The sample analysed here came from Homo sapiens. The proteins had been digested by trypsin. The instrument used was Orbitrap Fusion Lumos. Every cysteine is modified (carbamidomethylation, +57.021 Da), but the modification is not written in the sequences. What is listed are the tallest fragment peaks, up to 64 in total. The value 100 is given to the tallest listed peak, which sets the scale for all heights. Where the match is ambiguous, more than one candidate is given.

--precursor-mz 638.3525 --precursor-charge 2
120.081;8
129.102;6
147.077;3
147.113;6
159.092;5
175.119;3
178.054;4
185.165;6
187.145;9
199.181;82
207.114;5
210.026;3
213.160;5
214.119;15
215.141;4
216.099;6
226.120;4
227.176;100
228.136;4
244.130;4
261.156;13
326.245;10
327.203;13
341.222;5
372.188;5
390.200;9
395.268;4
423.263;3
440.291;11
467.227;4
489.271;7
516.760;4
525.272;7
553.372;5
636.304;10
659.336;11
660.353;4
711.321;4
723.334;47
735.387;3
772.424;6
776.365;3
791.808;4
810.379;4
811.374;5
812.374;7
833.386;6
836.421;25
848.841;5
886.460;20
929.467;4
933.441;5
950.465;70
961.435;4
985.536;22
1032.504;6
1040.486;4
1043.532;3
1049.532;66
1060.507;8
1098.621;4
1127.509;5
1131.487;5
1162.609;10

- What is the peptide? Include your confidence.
  ILVNLSM(+15.99)VENK
Est. probability: 99%
Could also be: none found

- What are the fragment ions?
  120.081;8 ?
129.102;6 y1-H2O
147.077;3 ?
147.113;6 y1
159.092;5 ?
175.119;3 ?
178.054;4 ?
185.165;6 internal-LV-CO
187.145;9 ?
199.181;82 a2
207.114;5 ?
210.026;3 ?
213.160;5 internal-LV
214.119;15 internal-VN
215.141;4 ?
216.099;6 ?
226.120;4 ?
227.176;100 b2
228.136;4 internal-NL
244.130;4 y2-NH3
261.156;13 y2
326.245;10 b3
327.203;13 internal-LVN
341.222;5 ?
372.188;5 y3-H2O
390.200;9 y3
395.268;4 ?
423.263;3 b4-NH3
440.291;11 b4
467.227;4 y8-NH3++
489.271;7 y4
516.760;4 y9-NH3++
525.272;7 y9++
553.372;5 b5
636.304;10 y5
659.336;11 y6-CH4SO
660.353;4 ?
711.321;4 ?
723.334;47 y6
735.387;3 ?
772.424;6 y7-CH4SO
776.365;3 ?
791.808;4 ?
810.379;4 ?
811.374;5 ?
812.374;7 ?
833.386;6 ?
836.421;25 y7
848.841;5 ?
886.460;20 y8-CH4SO
929.467;4 ?
933.441;5 y8-NH3
950.465;70 y8
961.435;4 ?
985.536;22 y9-CH4SO
1032.504;6 y9-NH3
1040.486;4 ?
1043.532;3 ?
1049.532;66 y9
1060.507;8 ?
1098.621;4 y10-CH4SO
1127.509;5 ?
1131.487;5 ?
1162.609;10 y10

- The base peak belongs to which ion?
  The ion observed at m/z 227.176 is b2. It represents the first 2 residues (IL), charge 1+.

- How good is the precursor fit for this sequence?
  0.0 ppm, based on a calculated m/z of 638.3525.